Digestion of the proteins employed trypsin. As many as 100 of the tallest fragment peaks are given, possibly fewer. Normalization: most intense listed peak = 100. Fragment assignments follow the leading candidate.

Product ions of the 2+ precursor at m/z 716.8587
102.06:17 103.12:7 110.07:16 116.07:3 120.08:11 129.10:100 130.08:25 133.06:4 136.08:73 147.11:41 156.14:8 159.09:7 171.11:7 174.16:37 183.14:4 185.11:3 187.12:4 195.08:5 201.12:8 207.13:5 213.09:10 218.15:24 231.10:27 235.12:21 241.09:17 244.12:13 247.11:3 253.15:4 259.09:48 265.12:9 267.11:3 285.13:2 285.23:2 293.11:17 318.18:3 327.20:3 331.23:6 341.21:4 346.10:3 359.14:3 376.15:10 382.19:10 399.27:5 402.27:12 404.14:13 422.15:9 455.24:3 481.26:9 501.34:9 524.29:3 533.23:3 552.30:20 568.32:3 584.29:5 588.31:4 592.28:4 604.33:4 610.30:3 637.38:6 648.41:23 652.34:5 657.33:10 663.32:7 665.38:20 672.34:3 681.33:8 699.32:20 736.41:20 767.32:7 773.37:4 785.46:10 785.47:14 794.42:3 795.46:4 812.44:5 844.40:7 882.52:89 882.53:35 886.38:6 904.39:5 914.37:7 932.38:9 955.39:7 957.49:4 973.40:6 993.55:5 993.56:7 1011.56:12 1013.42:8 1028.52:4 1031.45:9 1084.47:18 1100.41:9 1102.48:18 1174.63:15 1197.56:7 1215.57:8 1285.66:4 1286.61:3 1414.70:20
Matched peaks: [(218.15, "y2"), (331.23, "y3"), (402.27, "y4"), (501.34, "y5"), (648.41, "y6"), (785.47, "y7"), (882.52, "y8"), (1011.56, "y9"), (1174.63, "y10"), (652.34, "y11^2+"), (259.09, "b2"), (422.15, "b3"), (932.38, "b7"), (1031.45, "b8"), (1102.48, "b9"), (1215.57, "b10"), (1286.61, "b11"), (201.12, "y2-NH3"), (993.55, "y9-H2O"), (1285.66, "y11-H2O"), (404.14, "b3-H2O"), (914.37, "b7-H2O"), (1084.47, "b9-H2O"), (1197.56, "b10-H2O"), (102.06, "a1"), (231.10, "a2"), (207.13, "int PH-CO"), (235.12, "int PH"), (265.12, "int EY-CO"), (285.13, "int HF"), (293.11, "int EY"), (318.18, "int FVA"), (481.26, "int PHFV"), (665.38, "int PHFVAL"), (110.07, "imm H"), (120.08, "imm F"), (136.08, "imm Y")]
Call: EEYEPHFVALAK (99%)
Modifications: none | Chemical formula: C67H97N15O20 | Calculated monoisotopic mass: 1431.7034 Da | Error: -0.4 ppm | Intensity explained: 49% | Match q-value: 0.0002 | Measured neutral mass: 1431.703 Da